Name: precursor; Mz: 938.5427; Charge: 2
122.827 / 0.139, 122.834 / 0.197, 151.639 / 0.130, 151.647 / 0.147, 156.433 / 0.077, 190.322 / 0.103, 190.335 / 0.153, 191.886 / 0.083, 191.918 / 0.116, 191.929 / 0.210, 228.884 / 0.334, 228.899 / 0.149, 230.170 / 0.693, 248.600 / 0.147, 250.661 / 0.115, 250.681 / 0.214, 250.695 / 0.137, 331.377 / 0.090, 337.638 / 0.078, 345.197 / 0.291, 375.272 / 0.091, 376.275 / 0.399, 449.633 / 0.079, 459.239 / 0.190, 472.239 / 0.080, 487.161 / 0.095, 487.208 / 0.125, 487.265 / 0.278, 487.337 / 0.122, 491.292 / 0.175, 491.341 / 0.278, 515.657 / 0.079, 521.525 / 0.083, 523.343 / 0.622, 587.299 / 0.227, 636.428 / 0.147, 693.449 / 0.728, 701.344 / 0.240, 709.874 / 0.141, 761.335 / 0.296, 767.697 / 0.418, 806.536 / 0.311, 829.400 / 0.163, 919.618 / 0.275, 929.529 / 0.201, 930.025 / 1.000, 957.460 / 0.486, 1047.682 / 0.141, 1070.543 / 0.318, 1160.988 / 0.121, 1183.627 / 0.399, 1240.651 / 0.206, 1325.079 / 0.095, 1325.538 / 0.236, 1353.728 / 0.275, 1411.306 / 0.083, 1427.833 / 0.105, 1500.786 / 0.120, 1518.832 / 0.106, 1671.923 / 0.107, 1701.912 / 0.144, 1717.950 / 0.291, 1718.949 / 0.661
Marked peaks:
376.275  y1 +K[+229.1629]
523.343  y2 +F
636.428  y3 +I
693.449  y4 +G
806.536  y5 +L
919.618  y6 +L
1047.682  y7 +Q
345.197  b1 +[+229.1629]-D
459.239  b2 +N
587.299  b3 +Q
701.344  b4 +N
829.400  b6 +GA
957.460  b7 +Q
1070.543  b8 +L
1183.627  b9 +L
1240.651  b10 +G
1353.728  b11 +I
929.529  precursor-H2O^2
930.025  precursor-NH3^2
230.170  intact tag
Ranking:
1. [+229.1629]-DNQNGAQLLGIFK[+229.1629] | almost certain
Precursor mass error: +4.7 ppm
Share of listed intensity explained: 51%
Bonds covered: 11 of 12
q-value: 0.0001
Observed mass: 1875.071 Da
Order taken from the database: G5-A6

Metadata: The sample analysed here came from Lacticaseibacillus rhamnosus. Recorded for this sample: strain: BS-Pro-8 (KCTC 15876BP); material: bacterial vesicles (extracellular vesicles and cell-derived vesicles, pooled); method: TMT 6-plex, nano-LC C18, Orbitrap Exploris 480; tmt channels: extracellular vesicles and cell-derived vesicles. Proteins were proteolysed with trypsin. Fragmentation by HCD.